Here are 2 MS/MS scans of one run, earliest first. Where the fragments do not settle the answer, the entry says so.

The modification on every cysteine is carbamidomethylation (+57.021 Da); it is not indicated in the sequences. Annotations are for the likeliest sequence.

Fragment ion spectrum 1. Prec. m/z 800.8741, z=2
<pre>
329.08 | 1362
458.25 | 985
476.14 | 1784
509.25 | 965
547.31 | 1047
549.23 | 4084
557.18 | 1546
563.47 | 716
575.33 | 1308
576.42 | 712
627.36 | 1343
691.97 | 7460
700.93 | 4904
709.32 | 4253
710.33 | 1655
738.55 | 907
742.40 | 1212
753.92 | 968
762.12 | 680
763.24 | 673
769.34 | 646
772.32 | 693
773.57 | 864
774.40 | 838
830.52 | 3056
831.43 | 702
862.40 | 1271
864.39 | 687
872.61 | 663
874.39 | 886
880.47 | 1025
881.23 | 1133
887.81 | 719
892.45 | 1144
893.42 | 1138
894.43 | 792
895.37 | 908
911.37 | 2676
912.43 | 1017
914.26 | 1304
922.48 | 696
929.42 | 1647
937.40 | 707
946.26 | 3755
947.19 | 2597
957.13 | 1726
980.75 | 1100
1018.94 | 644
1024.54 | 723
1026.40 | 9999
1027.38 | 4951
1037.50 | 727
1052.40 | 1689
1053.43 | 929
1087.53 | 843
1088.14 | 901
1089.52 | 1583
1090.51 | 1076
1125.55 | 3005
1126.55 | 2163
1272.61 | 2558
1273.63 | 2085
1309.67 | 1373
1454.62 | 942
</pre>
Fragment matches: nothing assigned
Candidate peptides: none found

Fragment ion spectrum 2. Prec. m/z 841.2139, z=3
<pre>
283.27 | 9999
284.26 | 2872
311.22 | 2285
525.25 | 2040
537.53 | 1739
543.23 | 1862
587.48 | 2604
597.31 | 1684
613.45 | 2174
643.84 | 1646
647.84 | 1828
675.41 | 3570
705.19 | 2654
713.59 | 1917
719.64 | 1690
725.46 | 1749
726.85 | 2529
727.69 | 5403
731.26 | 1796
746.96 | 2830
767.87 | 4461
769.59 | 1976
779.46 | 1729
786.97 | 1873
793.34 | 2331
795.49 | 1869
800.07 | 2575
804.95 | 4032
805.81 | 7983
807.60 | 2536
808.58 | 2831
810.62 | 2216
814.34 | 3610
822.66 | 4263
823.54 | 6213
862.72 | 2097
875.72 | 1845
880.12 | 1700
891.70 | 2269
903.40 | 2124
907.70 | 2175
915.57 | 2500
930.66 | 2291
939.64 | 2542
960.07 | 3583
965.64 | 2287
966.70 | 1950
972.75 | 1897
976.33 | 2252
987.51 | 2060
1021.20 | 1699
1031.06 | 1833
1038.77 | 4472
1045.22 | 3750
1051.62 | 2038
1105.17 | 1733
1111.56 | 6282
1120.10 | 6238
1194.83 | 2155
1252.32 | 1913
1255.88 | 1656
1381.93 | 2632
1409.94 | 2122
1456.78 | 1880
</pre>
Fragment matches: nothing assigned
Candidate peptides: unassigned

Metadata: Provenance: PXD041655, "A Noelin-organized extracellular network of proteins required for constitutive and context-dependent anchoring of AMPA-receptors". Organisms in this study: Mus musculus and Rattus norvegicus. The sample: method: Orbitrap Elite, nanoLC-MS/MS, CID top-10, positive; genotype: wild type; treatment: affinity purification with anti-GluA1-4 antibody mix. Enzyme used for proteolysis: trypsin. The spectra were recorded with CID fragmentation. Fragment masses are of low resolution, good to about 0.5 m/z.